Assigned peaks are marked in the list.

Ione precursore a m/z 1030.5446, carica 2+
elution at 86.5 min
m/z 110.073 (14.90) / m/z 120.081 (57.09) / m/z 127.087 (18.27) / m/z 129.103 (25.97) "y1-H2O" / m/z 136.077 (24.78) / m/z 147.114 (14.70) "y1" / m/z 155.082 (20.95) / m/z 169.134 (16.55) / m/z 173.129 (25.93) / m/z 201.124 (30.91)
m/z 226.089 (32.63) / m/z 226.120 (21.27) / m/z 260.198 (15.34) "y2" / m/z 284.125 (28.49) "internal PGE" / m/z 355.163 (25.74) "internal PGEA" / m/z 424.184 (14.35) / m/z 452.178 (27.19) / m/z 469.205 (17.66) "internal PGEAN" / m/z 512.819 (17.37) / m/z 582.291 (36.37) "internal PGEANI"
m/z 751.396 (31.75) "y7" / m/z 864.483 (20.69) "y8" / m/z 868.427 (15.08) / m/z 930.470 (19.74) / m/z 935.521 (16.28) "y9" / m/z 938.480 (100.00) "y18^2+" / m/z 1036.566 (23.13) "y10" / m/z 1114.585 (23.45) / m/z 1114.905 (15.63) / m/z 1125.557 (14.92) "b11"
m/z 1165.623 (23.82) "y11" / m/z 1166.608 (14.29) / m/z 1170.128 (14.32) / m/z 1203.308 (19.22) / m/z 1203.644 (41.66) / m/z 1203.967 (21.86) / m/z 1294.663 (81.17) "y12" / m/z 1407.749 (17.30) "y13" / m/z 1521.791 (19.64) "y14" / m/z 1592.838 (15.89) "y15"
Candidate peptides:
#1 ALPGEANIEETAISSSMVIK	90%
PTMs: none
Formula: C88H150N22O32S
Calculated mass: 2059.0507 Da
Cleavages seen: 12 of 19
Protein: Titin (TTN, A0ABM5EUM0)
Precursor neutral mass: 2059.075 Da
Order not fixed by the main ion series: A1-L2, P3-E5, S14-V18

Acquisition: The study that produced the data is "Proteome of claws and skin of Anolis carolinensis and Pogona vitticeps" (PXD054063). The study's record names Anolis carolinensis and Pogona vitticeps. Sample details: material: back skin. Digestion enzyme: trypsin. Fragment spectra were generated by HCD and measured on Orbitrap Exploris 480.